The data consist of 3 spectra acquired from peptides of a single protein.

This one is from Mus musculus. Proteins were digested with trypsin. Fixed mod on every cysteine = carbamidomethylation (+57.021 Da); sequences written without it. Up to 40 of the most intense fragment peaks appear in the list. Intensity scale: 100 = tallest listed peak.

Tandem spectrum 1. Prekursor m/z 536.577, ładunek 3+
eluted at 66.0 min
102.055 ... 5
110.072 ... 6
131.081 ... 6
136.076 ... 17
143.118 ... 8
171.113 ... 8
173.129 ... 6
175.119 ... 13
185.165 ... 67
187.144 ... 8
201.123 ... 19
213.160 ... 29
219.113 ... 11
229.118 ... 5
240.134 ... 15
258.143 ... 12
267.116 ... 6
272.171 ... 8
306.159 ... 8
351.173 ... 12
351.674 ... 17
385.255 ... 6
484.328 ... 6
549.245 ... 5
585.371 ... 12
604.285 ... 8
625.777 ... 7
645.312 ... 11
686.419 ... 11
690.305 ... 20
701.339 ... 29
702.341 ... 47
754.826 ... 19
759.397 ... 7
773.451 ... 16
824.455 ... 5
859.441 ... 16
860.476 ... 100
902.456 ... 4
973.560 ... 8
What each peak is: 175.119: y(1), 306.159: y(2), 549.245: y(4), 690.305: y(11)^2+, 754.826: y(12)^2+, 229.118: b(2), 201.123: a(2), 102.055: immonium E
Ranking:
#1 VEEVRDAMENEMR [0.99]
Apparently also in the isolation window: VLSSTTVLPR, charge 2, m/z 536.82; its peaks: 213.160: b(2), 272.171: y(2), 385.255: y(3), 585.371: y(5), 686.419: y(6), 773.451: y(7)

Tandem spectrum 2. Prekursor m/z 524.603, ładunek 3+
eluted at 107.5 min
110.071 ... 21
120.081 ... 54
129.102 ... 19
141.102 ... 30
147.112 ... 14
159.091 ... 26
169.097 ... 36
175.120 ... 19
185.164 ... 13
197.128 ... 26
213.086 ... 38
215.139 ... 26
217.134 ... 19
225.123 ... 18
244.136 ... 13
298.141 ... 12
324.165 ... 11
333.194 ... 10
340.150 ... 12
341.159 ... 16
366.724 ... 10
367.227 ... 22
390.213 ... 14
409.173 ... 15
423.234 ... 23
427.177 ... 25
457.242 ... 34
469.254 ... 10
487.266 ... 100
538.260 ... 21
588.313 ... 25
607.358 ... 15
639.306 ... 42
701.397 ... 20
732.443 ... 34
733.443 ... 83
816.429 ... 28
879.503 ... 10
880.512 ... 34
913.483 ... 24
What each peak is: 147.112: y(1), 333.194: y(2), 390.213: y(3), 487.266: y(4), 244.136: y(4)^2+, 588.313: y(5), 701.397: y(6), 816.429: y(7), 913.483: y(8), 457.242: y(8)^2+, 129.102: y(1)-H2O, 469.254: y(4)-H2O, 225.123: b(2)-H2O, 340.150: b(3)-H2O, 427.177: b(4)-H2O, 215.139: a(2), 341.159: internal PGW, 159.091: immonium W
Ranking:
#1 ELDSITPDITPGWK [0.99]

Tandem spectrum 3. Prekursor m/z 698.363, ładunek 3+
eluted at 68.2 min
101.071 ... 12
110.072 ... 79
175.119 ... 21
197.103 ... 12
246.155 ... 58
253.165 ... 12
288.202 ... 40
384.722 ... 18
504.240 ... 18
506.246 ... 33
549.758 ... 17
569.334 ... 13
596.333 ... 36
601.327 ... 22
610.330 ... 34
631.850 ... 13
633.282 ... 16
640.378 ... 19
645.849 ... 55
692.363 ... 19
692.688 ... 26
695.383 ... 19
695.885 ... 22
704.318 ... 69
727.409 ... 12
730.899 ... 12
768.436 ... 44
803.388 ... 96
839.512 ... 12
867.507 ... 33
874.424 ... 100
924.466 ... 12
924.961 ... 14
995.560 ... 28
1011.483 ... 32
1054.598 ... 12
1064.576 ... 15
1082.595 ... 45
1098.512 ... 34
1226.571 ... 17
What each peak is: 175.119: y(1), 246.155: y(2), 504.240: y(4), 633.282: y(5), 704.318: y(6), 803.388: y(7), 874.424: y(8), 1011.483: y(9), 506.246: y(9)^2+, 1098.512: y(10), 549.758: y(10)^2+, 1226.571: y(11), 569.334: b(5), 768.436: b(7), 384.722: b(7)^2+, 867.507: b(8), 995.560: b(9), 1082.595: b(10), 610.330: b(11)^2+, 645.849: b(12)^2+, 695.383: b(13)^2+, 730.899: b(14)^2+, 924.466: b(17)^2+, 253.165: b(2)-NH3, 1064.576: b(10)-H2O, 601.327: b(11)-H2O^2+, 839.512: a(8), 1054.598: a(10), 692.363: prec-H2O^3+, 692.688: prec-NH3^3+, 101.071: immonium Q, 110.072: immonium H, 695.885: b(13)^2+ isotope, 924.961: b(17)^2+ isotope
Ranking:
#1 LRGIEQAVQSHAVAEEEAR [0.99]

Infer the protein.
MICOS complex subunit Mic60 (Immt, Q8CAQ8).

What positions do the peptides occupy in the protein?
ELDSITPDITPGWK (371-384), VEEVRDAMENEMR (467-479), LRGIEQAVQSHAVAEEEAR (545-563).

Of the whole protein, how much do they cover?
In residues: 46 of 757, or 6%.